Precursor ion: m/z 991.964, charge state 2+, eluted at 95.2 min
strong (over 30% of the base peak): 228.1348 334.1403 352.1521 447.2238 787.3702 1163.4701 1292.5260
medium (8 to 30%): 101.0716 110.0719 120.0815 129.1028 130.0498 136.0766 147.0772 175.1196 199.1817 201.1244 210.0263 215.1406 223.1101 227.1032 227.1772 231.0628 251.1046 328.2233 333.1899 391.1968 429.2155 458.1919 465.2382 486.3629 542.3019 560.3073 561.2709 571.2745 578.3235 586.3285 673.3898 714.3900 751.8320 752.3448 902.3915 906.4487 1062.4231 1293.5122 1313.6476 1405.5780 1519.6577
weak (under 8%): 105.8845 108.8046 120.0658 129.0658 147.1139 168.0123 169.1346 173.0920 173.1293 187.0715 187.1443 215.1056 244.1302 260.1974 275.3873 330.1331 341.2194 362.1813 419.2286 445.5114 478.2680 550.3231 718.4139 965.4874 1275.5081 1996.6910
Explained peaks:
Y immonium	136.0766
y1	175.1196
TL-CO internal	187.1443
LL-CO internal	199.1817
TL internal	215.1406
a2	223.1101
PE internal	227.1032
LL internal	227.1772
b2	251.1046
TLL internal	328.2233
y3	333.1899
b3-H2O	334.1403
b3	352.1521
y4-H2O	429.2155
y4	447.2238
b4	465.2382
a5	550.3231
b5-H2O	560.3073
y5	561.2709
b5	578.3235
b6-H2O	673.3898
y7	787.3702
y8	902.3915
y9	1062.4231
y10	1163.4701
y11-NH3	1275.5081
y11	1292.5260
y12	1405.5780
b13-NH3	1519.6577
Hits:
1. SYTLLLETC[Carbamidomethyl]DPENNSAR, probability 0.99
Chemical formula: C82H131N23O32S; Calculated mass: 1981.9051 Da; Explained intensity: 58%; Cleavages seen: 13 of 16; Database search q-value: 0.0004; Observed mass: 1981.913 Da

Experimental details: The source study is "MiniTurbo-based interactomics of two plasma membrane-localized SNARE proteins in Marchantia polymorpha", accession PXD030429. Organism of origin: Marchantia polymorpha. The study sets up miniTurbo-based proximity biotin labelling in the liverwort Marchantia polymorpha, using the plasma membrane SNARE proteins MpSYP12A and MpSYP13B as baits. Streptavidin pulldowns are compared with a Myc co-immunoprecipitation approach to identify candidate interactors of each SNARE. Protease: trypsin. Spectra from Q Exactive, fragmentation method HCD.